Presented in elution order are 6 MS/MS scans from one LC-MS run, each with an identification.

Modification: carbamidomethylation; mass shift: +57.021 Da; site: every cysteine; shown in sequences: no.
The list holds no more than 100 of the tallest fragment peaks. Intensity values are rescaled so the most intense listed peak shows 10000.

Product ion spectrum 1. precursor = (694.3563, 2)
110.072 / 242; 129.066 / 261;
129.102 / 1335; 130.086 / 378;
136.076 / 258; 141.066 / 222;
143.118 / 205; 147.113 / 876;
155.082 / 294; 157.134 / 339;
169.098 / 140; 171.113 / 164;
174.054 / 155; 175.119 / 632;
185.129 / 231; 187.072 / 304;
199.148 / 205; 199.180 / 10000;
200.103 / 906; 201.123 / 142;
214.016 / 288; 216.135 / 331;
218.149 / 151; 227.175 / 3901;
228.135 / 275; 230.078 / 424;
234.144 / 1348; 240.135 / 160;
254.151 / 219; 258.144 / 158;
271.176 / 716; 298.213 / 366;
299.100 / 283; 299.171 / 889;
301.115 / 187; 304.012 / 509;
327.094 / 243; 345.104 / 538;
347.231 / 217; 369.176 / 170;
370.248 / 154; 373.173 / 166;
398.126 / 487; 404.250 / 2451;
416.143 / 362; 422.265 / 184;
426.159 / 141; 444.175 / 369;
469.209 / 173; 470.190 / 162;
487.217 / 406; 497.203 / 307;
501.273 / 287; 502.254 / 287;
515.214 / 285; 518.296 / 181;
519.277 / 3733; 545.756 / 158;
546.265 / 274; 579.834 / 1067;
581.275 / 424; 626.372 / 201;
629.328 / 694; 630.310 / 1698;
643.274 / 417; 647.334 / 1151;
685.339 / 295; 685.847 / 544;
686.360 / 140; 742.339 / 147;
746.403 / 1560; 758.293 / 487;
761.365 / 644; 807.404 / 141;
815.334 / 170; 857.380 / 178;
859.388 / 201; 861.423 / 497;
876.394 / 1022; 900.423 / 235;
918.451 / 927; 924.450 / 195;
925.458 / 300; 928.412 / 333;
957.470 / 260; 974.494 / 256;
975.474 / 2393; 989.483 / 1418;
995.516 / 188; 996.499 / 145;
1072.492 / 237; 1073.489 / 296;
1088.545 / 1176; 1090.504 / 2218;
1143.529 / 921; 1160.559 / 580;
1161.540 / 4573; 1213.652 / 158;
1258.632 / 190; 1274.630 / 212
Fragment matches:
110.07  immonium H
129.07  b2
175.12  y1
200.10  b3
271.18  a4
299.17  b4
629.33  y5-H2O
630.31  y5-NH3
647.33  y5
685.34  precursor-NH3++
761.37  y6
876.39  y7
989.48  y8
1088.55  y9
1258.63  y11
Likeliest peptide: AGAVVIDNTSHFR as its M+1 isotope
Reliability: fairly high, 90%
Calculated mass: 1385.7052 Da
Intensity explained: 18%
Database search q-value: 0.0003
Protein's organism: Helicobacter cinaedi
Measured neutral mass: 1386.698 Da (M+1 peak)
Order taken from the database: A1-G2, T9-F12

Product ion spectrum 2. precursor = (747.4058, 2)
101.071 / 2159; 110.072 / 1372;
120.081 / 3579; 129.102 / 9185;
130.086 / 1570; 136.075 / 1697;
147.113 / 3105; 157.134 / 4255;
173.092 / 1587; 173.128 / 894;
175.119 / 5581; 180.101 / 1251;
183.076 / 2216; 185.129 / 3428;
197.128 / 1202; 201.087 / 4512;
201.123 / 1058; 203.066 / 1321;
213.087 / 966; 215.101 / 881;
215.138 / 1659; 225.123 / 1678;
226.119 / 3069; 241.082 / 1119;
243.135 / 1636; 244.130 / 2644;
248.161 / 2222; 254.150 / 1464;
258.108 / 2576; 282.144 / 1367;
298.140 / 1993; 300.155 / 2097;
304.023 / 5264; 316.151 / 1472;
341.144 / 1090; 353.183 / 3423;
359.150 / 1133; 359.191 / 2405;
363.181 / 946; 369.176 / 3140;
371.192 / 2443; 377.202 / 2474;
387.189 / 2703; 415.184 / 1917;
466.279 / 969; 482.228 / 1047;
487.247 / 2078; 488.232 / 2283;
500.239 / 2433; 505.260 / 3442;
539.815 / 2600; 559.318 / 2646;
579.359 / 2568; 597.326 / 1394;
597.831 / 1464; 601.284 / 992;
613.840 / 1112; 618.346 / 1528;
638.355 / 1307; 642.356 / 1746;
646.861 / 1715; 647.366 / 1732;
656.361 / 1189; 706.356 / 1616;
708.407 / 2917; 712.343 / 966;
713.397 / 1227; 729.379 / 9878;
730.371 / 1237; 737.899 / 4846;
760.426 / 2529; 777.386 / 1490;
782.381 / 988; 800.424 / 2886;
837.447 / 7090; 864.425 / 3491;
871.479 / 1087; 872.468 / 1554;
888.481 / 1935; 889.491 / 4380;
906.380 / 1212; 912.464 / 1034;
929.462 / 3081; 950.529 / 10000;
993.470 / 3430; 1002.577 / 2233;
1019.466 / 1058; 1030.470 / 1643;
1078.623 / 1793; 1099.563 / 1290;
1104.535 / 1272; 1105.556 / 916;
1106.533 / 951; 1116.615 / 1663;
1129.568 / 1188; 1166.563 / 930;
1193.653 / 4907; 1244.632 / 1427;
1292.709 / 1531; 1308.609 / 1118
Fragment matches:
136.08  immonium Y
173.09  a2
175.12  y1
183.08  b2-H2O
201.09  b2
282.14  b3-H2O
300.16  b3
387.19  a4
415.18  b4
466.28  y3
505.26  b9-H2O++
539.82  y8++
579.36  y4
597.33  y9++
597.83  y9++ isotope
638.36  b6-H2O
646.86  y10++
647.37  y10++ isotope
656.36  b6
708.41  y5
737.90  precursor-H2O++
837.45  y6
950.53  y7
1078.62  y8
1193.65  y9
1292.71  y10
Likeliest peptide: EAVDKLEELYKR as its M+1 isotope
Reliability: high, 99%
Calculated mass: 1491.7933 Da
Intensity explained: 33%
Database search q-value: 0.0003
Protein's organism: Helicobacter cinaedi
Measured neutral mass: 1492.797 Da (M+1 peak)
Order taken from the database: E1-A2, Y10-K11

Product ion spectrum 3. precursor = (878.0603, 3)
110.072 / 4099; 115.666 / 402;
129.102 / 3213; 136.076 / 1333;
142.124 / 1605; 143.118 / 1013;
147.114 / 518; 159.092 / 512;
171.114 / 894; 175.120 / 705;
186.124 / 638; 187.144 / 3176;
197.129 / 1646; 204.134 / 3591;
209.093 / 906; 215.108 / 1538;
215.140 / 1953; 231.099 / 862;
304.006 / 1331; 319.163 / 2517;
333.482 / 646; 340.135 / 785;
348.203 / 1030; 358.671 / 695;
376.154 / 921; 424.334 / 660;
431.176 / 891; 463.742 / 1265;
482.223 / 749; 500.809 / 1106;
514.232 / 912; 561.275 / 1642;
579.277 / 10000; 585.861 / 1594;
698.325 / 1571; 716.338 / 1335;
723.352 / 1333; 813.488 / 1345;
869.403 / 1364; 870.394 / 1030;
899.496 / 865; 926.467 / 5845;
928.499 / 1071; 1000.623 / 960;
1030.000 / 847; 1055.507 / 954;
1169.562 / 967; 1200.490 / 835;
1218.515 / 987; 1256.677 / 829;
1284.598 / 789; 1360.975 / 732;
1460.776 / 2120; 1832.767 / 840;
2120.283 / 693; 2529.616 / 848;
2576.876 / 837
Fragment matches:
110.07  immonium H
129.10  y1-H2O
136.08  immonium Y
147.11  y1
159.09  immonium W
186.12  y2-H2O
187.14  a2
197.13  b2-H2O
204.13  y2
215.14  b2
231.10  int. TE
319.16  y3
348.20  int. PLH
358.67  y6++
376.15  int. PYD
431.18  int. TEEA
463.74  y8++
482.22  y4
561.28  y5-H2O
579.28  y5
698.33  y6-H2O
716.34  y6
723.35  int. PLHPYD
869.40  b8
926.47  y8
1055.51  y9
1169.56  y10
1200.49  y20-NH3++
1284.60  y11
1832.77  y15-NH3
Likeliest peptide: ITEEATHSWYEDNEPLHPYDGK as its M+1 isotope
Reliability: high, 99%
Calculated mass: 2630.1561 Da
Intensity explained: 68%
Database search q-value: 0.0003
Protein's organism: Helicobacter cinaedi
Measured neutral mass: 2631.159 Da (M+1 peak)
Order taken from the database: I1-T2, E3-S8, W9-E11, P15-L16

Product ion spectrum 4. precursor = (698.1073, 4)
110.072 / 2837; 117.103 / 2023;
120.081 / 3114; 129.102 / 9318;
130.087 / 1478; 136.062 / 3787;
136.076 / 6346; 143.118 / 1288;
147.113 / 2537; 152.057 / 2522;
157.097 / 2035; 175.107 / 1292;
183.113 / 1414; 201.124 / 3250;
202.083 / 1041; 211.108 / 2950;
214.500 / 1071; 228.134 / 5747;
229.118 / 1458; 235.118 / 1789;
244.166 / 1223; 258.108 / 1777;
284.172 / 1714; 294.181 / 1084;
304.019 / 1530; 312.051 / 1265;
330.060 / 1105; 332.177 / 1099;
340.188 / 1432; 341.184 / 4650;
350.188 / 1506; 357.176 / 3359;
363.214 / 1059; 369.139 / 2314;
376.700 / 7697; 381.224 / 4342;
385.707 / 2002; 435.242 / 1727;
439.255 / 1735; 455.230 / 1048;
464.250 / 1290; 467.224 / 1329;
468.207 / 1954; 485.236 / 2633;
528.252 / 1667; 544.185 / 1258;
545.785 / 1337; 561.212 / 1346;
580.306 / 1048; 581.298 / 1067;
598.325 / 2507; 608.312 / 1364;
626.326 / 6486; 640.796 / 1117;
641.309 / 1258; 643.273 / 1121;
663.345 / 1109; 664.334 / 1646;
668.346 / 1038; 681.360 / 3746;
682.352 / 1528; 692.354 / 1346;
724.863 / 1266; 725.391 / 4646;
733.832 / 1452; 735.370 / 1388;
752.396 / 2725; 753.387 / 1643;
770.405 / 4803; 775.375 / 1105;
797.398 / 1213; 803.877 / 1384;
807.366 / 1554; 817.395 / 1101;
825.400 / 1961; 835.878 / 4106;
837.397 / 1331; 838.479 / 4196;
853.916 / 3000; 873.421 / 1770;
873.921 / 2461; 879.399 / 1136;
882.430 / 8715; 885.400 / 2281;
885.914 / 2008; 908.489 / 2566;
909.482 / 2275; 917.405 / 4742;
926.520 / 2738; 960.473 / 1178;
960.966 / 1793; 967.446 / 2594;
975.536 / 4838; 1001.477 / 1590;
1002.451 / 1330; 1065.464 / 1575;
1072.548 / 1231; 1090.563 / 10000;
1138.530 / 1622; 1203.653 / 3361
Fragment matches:
110.07  immonium H
129.10  y1-H2O
130.09  y1-NH3
147.11  y1
157.10  int. VG
201.12  int. IN[+0.9840]-CO
202.08  int. SN
228.13  int. GAV
229.12  int. IN[+0.9840]
235.12  int. PH
258.11  b2
284.17  y2
357.18  int. EGAV
363.21  y3-H2O
369.14  b4-NH3
381.22  y3
467.22  b5-H2O
468.21  b5-NH3
485.24  b5
545.79  y10++
580.31  b6-H2O
581.30  b6-NH3
598.33  b6
608.31  y6-H2O
626.33  y6
681.36  b7-H2O
724.86  y13++
725.39  y7
752.40  b8-H2O
770.41  b8
825.40  y16++
838.48  y8
853.92  y17++
873.42  y18-H2O++
873.92  y18-NH3++
882.43  y18++
908.49  b10-H2O
960.47  y20++
975.54  y9
1072.55  y10-H2O
1090.56  y10
1203.65  y11
Likeliest peptide: QEGAVITAVGVGGGGSNMIN[+0.9840]HLVGTSPHK as its M+1 isotope
Reliability: fairly high, 90%
Calculated mass: 2787.3974 Da
Intensity explained: 53%
Protein's organism: Helicobacter cinaedi
Measured neutral mass: 2788.400 Da (M+1 peak)
Order taken from the database: Q1-E2, G3-V5, T7-A8, G10-V11, G14-S16, N17-M18, G24-S26

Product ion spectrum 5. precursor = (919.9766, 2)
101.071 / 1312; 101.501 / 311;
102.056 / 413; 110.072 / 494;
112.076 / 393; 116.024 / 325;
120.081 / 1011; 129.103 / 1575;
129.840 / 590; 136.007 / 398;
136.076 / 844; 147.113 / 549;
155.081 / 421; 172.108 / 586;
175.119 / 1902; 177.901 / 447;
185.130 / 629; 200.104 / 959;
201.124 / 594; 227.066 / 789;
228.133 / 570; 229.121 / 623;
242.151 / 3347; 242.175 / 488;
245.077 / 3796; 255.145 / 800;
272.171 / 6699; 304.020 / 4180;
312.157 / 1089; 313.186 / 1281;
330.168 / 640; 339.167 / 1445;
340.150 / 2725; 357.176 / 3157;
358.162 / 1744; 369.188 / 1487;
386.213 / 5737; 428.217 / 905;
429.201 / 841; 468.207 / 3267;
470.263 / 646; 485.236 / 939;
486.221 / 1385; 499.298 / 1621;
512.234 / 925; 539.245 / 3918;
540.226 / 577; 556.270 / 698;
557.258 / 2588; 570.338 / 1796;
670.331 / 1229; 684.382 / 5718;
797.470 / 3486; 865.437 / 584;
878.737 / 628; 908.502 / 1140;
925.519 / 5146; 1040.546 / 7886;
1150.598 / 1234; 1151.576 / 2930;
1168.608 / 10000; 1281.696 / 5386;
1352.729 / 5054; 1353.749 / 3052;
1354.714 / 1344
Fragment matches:
101.07  immonium Q
102.06  a1
172.11  int. QA-CO
175.12  y1
185.13  int. AL
200.10  int. QA
201.12  int. DL-CO
227.07  b2-H2O
228.13  int. IN
229.12  int. DL
242.15  int. LQ
245.08  b2
255.15  y2-NH3
272.17  y2
313.19  int. LQA
330.17  a3
340.15  b3-H2O
357.18  int. DLQ
358.16  b3
369.19  y3-NH3
386.21  y3
428.22  int. DLQA
468.21  b4-H2O
485.24  int. LQDQ
486.22  b4
499.30  y4
539.25  b5-H2O
540.23  b5-NH3
557.26  b5
570.34  y5
670.33  b6
684.38  y6
797.47  y7
908.50  y8-NH3
925.52  y8
1040.55  y9
1150.60  y10-H2O
1151.58  y10-NH3
1168.61  y10
1281.70  y11
1352.73  y12
Likeliest peptide: EDLQALQDQINAINPR as its M+1 isotope
Reliability: high, 99%
Calculated mass: 1836.9330 Da
Intensity explained: 82%
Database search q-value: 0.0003
Protein's organism: Helicobacter cinaedi
Measured neutral mass: 1837.939 Da (M+1 peak)
Order taken from the database: E1-D2

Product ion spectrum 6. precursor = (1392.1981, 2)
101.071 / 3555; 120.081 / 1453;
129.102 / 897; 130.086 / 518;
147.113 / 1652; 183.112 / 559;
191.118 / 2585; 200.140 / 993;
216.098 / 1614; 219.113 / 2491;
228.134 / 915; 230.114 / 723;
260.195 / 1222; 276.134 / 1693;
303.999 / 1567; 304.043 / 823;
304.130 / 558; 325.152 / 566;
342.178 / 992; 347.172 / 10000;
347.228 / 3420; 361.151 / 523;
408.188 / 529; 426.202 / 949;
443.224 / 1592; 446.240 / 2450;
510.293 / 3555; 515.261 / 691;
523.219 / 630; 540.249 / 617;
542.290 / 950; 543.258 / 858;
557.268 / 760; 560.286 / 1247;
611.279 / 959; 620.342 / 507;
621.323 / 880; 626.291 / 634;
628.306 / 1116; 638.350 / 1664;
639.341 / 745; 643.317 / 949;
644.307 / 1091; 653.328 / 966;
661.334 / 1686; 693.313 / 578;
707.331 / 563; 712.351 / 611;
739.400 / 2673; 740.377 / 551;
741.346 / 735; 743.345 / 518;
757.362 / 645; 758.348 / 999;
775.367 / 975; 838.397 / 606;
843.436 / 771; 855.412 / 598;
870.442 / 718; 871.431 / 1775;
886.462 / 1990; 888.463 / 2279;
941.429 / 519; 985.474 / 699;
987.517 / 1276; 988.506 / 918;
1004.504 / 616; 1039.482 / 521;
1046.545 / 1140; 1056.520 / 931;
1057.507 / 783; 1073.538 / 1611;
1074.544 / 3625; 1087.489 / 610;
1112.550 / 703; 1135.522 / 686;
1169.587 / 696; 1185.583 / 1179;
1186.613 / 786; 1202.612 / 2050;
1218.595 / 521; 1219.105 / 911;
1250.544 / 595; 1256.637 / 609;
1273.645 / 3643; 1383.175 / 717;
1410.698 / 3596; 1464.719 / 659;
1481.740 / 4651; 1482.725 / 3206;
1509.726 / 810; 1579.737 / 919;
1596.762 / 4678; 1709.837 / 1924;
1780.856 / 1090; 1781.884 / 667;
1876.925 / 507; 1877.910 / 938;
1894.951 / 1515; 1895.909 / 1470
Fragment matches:
101.07  immonium Q
120.08  immonium F
129.10  y1-H2O
130.09  y1-NH3
147.11  y1
191.12  a2
200.14  int. QV-CO
216.10  int. NT
219.11  b2
228.13  int. QV
230.11  int. TQ
260.20  y2
276.13  int. FQ
342.18  int. QVN
347.17  b3
347.23  y3
443.22  int. QVNT
446.24  b4
510.29  y4
543.26  b5-NH3
560.29  b5
620.34  y5-H2O
621.32  y5-NH3
638.35  y5
643.32  b6-H2O
644.31  b6-NH3
661.33  b6
739.40  y6
757.36  b7-H2O
758.35  b7-NH3
775.37  b7
855.41  y15++
870.44  b8-H2O
871.43  b8-NH3
886.46  y7
888.46  b8
985.47  b9-NH3
987.52  y8
1004.50  y18++
1056.52  b10-NH3
1057.51  y9-NH3
1073.54  b10
1074.54  y9
1169.59  b11-NH3
1185.58  y10-NH3
1186.61  b11
1202.61  y10
1218.60  b22++
1219.11  b22++ isotope
1256.64  y11-NH3
1273.65  y11
1383.18  precursor-NH3++
1410.70  y12
1464.72  y13-NH3
1481.74  y13
1509.73  b14
1579.74  y14-NH3
1596.76  y14
1709.84  y15
1780.86  y16
1876.93  y17-H2O
1877.91  y17-NH3
1894.95  y17
Likeliest peptide: AFQVNTNINALN[+0.9840]AHAQSTFTQYSLK as its M+1 isotope
Reliability: fairly high, 90%
Calculated mass: 2781.3722 Da
Intensity explained: 78%
Protein's organism: Helicobacter cinaedi
Measured neutral mass: 2782.382 Da (M+1 peak)
Order taken from the database: A1-F2

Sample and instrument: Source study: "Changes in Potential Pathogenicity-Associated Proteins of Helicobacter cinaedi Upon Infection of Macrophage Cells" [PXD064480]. Sample from Helicobacter cinaedi CCUG 18818 = ATCC BAA-847. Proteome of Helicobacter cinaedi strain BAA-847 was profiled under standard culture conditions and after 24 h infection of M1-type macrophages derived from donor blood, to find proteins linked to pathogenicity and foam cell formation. Sample details: strain: ATCC BAA-847. Enzyme: trypsin. Instrument: Q Exactive HF.